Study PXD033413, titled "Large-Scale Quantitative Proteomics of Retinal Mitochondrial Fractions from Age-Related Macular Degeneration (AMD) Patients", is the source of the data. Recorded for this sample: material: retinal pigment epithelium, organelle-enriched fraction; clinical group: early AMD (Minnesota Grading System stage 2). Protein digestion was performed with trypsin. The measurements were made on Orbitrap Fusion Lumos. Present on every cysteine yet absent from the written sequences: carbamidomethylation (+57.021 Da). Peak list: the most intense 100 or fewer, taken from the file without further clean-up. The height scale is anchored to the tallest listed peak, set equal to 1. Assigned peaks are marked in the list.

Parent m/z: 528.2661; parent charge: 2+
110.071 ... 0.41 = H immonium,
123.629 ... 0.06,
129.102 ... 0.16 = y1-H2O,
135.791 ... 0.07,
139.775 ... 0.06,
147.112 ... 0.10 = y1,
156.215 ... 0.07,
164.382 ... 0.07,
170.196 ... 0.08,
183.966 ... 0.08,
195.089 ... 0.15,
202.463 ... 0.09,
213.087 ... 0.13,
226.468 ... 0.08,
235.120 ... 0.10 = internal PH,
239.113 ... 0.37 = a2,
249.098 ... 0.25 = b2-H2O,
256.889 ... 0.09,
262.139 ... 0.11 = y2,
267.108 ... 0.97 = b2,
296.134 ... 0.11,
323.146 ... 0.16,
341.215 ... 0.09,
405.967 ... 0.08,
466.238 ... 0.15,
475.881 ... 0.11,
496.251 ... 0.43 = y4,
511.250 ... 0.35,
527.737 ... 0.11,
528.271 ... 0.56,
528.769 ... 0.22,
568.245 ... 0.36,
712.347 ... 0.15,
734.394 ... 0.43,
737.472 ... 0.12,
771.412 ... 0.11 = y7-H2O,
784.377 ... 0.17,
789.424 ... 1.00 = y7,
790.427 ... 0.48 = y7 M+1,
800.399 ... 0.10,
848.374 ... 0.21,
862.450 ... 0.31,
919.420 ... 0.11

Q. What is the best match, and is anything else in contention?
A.
* HEPPVPHDK (confidence 0.99)